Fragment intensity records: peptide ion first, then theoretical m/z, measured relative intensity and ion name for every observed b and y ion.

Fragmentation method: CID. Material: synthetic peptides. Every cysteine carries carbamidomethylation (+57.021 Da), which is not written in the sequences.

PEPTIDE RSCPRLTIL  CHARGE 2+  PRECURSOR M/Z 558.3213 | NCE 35
(244.140, 9) [b2]
(245.186, 17) [y2]
(251.116, 1) [b4^2]
(308.213, 5) [y5^2]
(329.166, 59) [b5^2]
(346.234, 2) [y3]
(385.708, 21) [b6^2]
(404.171, 48) [b3]
(436.232, 69) [b7^2]
(459.318, 2) [y4]
(480.271, 19) [y8^2]
(492.774, 100) [b8^2]
(615.419, 16) [y5]
(657.325, 4) [b5]
(712.472, 56) [y6]
(770.409, 1) [b6]
(871.457, 3) [b7]
(872.502, 32) [y7]
(959.534, 61) [y8]
(984.541, 5) [b8]

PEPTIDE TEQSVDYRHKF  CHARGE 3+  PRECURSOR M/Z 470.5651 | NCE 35
(166.086, 4) [y1]
(216.124, 1) [y3^2]
(231.098, 23) [b2]
(294.174, 3) [y4^2]
(294.181, 3) [y2]
(359.156, 3) [b3]
(375.706, 64) [y5^2]
(431.240, 6) [y3]
(433.219, 4) [y6^2]
(446.188, 2) [b4]
(482.754, 3) [y7^2]
(490.228, 1) [b8^2]
(526.270, 21) [y8^2]
(545.257, 1) [b5]
(558.757, 1) [b9^2]
(587.341, 1) [y4]
(590.299, 100) [y9^2]
(622.805, 8) [b10^2]
(654.820, 12) [y10^2]
(660.284, 12) [b6]
(750.405, 1) [y5]
(823.347, 1) [b7]
(865.432, 1) [y6]
(964.500, 1) [y7]
(1051.532, 1) [y8]

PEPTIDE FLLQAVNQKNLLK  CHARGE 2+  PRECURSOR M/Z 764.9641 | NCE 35
(260.197, 10) [y2]
(261.160, 19) [b2]
(372.242, 10) [y6^2]
(373.281, 10) [y3]
(374.244, 12) [b3]
(429.264, 3) [y7^2]
(487.324, 26) [y4]
(502.302, 9) [b4]
(514.317, 15) [y9^2]
(521.806, 3) [b9^2]
(573.340, 13) [b5]
(578.346, 22) [y10^2]
(578.827, 22) [b10^2]
(615.419, 14) [y5]
(634.888, 100) [y11^2]
(672.408, 57) [b6]
(691.430, 19) [y12^2]
(691.911, 19) [b12^2]
(743.477, 40) [y6]
(786.451, 8) [b7]
(857.520, 86) [y7]
(914.509, 11) [b8]
(956.589, 44) [y8]
(1027.626, 80) [y9]
(1042.604, 9) [b9]
(1155.684, 27) [y10]
(1156.647, 16) [b10]
(1268.769, 9) [y11]
(1269.731, 23) [b11]
(1382.815, 29) [b12]

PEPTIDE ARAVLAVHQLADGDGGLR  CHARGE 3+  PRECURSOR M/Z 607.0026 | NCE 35
(173.116, 1) [y3^2]
(175.119, 1) [y1]
(228.146, 1) [b2]
(256.171, 1) [b5^2]
(259.140, 1) [y5^2]
(288.203, 1) [y2]
(291.690, 1) [b6^2]
(299.183, 1) [b3]
(341.224, 1) [b7^2]
(345.164, 2) [y7^2]
(345.224, 2) [y3]
(380.683, 1) [y8^2]
(398.251, 1) [b4]
(402.246, 22) [y4]
(409.753, 24) [b8^2]
(437.225, 2) [y9^2]
(473.783, 65) [b9^2]
(501.254, 4) [y10^2]
(511.335, 4) [b5]
(517.273, 4) [y5]
(530.325, 41) [b10^2]
(565.843, 21) [b11^2]
(569.784, 16) [y11^2]
(574.294, 23) [y6]
(582.372, 8) [b6]
(619.318, 2) [y12^2]
(623.357, 16) [b12^2]
(651.867, 4) [b13^2]
(654.836, 2) [y13^2]
(681.441, 48) [b7]
(689.321, 15) [y7]
(709.381, 23) [b14^2]
(711.378, 3) [y14^2]
(737.892, 2) [b15^2]
(760.358, 31) [y8]
(766.402, 5) [b16^2]
(796.431, 100) [y16^2]
(818.500, 28) [b8]
(822.944, 1) [b17^2]
(873.442, 25) [y9]
(874.482, 11) [y17^2]
(946.558, 1) [b9]
(1001.501, 9) [y10]
(1059.642, 1) [b10]
(1138.560, 1) [y11]

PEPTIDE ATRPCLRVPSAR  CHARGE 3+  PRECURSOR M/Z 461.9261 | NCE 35
(165.100, 1) [b3^2]
(167.098, 1) [y3^2]
(173.092, 8) [b2]
(175.119, 16) [y1]
(215.624, 9) [y4^2]
(246.156, 1) [y2]
(265.158, 2) [y5^2]
(329.193, 14) [b3]
(333.188, 7) [y3]
(343.209, 4) [y6^2]
(350.184, 5) [b6^2]
(399.751, 8) [y7^2]
(426.246, 7) [b4]
(428.235, 37) [b7^2]
(430.241, 55) [y4]
(477.769, 6) [b8^2]
(526.295, 4) [b9^2]
(528.293, 100) [y9^2]
(529.309, 35) [y5]
(569.811, 14) [b10^2]
(586.277, 9) [b5]
(605.330, 48) [b11^2]
(606.343, 9) [y10^2]
(685.410, 1) [y6]
(699.361, 4) [b6]
(855.462, 1) [b7]
(958.525, 1) [y8]
(1051.583, 1) [b9]